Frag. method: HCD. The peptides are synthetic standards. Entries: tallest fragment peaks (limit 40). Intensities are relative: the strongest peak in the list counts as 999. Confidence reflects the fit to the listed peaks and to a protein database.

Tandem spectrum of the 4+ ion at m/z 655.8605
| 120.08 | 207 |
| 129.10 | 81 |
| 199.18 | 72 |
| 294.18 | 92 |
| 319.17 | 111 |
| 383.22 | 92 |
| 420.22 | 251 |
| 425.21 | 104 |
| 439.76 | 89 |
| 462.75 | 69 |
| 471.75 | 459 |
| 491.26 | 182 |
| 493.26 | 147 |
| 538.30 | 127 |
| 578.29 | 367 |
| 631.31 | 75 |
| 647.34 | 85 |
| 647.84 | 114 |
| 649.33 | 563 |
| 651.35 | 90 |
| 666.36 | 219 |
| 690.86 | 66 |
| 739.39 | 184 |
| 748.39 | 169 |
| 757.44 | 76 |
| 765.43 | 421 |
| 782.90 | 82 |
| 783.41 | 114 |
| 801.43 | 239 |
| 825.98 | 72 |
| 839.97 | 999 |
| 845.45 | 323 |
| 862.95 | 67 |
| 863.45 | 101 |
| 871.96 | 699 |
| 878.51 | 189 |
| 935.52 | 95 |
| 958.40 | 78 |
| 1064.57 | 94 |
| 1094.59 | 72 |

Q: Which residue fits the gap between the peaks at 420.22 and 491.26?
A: gap=71.04; residue=alanine (A); residue mass=71.04

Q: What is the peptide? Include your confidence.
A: SSHLLQVLPAERSLFPPVASATGSR - firm, 99%

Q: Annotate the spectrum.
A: 319.17 y3, 420.22 y4, 491.26 y5, 578.29 y6, 649.33 y7, 748.39 y8, 845.45 y9, 471.75 y10++, 871.96 y17++, 425.21 b4, 538.30 b5, 666.36 b6, 765.43 b7, 383.22 b7++, 878.51 b8, 439.76 b8++, 839.97 b15++, 631.31 y7-H2O, 462.75 y10-H2O++, 862.95 y17-H2O++, 863.45 y17-NH3++, 294.18 internal PPV, 120.08 Imm-F

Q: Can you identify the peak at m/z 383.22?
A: The peak at m/z 383.22 is b7++: the first 7 residues (SSHLLQV), charge 2+.

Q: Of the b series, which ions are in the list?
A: b4, b5, b6, b7, b8 and b15.

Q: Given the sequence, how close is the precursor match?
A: The m/z calculates to 655.8606, so the error is -0.1 ppm.

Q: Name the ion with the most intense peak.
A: The ion at m/z 839.97 is b15++, corresponding to the first 15 residues (SSHLLQVLPAERSLF), charge 2+.